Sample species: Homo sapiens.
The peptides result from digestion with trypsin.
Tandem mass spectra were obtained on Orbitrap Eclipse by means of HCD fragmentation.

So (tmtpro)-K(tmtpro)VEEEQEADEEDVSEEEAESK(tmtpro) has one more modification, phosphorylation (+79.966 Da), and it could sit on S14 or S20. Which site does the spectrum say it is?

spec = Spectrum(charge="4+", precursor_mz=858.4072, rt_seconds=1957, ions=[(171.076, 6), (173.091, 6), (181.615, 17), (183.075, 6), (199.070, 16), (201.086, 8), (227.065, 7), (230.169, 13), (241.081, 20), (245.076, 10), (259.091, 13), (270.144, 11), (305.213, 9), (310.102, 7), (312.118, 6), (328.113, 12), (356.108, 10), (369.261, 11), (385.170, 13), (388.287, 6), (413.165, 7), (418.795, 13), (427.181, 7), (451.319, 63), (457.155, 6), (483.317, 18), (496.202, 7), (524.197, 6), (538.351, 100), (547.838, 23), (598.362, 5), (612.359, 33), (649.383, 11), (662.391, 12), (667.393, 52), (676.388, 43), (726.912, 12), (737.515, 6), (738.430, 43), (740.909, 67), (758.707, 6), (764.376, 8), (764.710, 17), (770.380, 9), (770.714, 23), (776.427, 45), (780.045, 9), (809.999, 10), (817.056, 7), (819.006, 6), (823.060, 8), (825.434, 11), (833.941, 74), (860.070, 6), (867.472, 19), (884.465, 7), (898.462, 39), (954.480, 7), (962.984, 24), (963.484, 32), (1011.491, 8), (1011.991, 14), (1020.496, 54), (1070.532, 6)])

The modification is placed on S14, which gives (tmtpro)-K(tmtpro)VEEEQEADEEDVS(ph)EEEAESK(tmtpro). With the modification on S14 there is a fit to y(2) at 538.351, y(4) at 738.430 and y(5) at 867.472; with it on S20 there is not.

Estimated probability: 0.99
Annotation:
m/z 173.09: internal EA-CO
m/z 183.08: internal EA-H2O
m/z 201.09: internal EA
m/z 227.07: internal DE-H2O
m/z 241.08: internal EE-H2O
m/z 245.08: internal DE
m/z 259.09: internal EE
m/z 305.21: whole tag
m/z 369.26: b(1)++
m/z 418.80: b(2)++
m/z 451.32: y(1)
m/z 483.32: b(3)++
m/z 538.35: y(2)
m/z 547.84: b(4)++
m/z 612.36: b(5)++
m/z 649.38: y(3)-H2O
m/z 667.39: y(3)
m/z 676.39: b(6)++
m/z 737.52: b(1)
m/z 738.43: y(4)
m/z 740.91: b(7)++
m/z 776.43: b(8)++
m/z 825.43: b(9)-NH3++
m/z 833.94: b(9)++
m/z 867.47: y(5)
m/z 898.46: b(10)++
m/z 962.98: b(11)++
m/z 963.48: b(11)++ iso1
m/z 1011.49: b(12)-H2O++
m/z 1011.99: b(12)-NH3++
m/z 1020.50: b(12)++